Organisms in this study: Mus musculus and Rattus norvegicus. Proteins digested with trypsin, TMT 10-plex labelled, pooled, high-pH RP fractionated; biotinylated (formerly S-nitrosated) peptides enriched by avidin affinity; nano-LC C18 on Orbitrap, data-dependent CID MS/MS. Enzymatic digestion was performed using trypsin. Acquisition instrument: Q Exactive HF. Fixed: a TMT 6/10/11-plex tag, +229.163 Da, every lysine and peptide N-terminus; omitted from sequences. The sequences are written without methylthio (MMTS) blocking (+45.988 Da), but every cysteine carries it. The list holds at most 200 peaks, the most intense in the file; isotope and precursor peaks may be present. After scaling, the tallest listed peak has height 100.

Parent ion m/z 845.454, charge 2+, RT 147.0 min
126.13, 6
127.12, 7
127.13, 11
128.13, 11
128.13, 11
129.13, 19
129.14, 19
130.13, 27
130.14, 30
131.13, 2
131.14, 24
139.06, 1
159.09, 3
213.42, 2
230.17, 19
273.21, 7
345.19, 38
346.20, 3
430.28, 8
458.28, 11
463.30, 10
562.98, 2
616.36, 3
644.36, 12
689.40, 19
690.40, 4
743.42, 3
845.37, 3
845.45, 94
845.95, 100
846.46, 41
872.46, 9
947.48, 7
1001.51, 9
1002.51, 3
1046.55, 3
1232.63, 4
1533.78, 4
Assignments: [(463.30, "y2 +SK"), (689.40, "y4 +PE"), (947.48, "y6 +EE"), (1046.55, "y7 +V"), (1232.63, "y8 +W"), (345.19, "b1 +D"), (458.28, "b2 +I"), (644.36, "b3 +W"), (743.42, "b4 +V"), (872.46, "b5 +E"), (1001.51, "b6 +E"), (430.28, "a2"), (616.36, "a3"), (845.45, "p++"), (159.09, "immonium W"), (230.17, "whole tag"), (126.13, "reporter"), (127.12, "reporter"), (127.13, "reporter"), (128.13, "reporter"), (128.13, "reporter"), (129.13, "reporter"), (129.14, "reporter"), (130.13, "reporter"), (130.14, "reporter"), (131.13, "reporter"), (131.14, "reporter"), (346.20, "b1 iso1"), (690.40, "y4 iso1"), (845.95, "p++ iso1"), (846.46, "p++ iso2"), (1002.51, "b6 iso1")]
Interpretation: DIWVEEPESK - firm
Molecular formula: C71[13C]8H122N14[15N]2O24 | Backbone bonds with an ion: 7 of 9 | Protein match: Amine oxidase [flavin-containing] A (Maoa, P21396) | Residues: 470-479 | Taxon: Rattus norvegicus | Residues the ladder does not order: P7-E8, S9-K10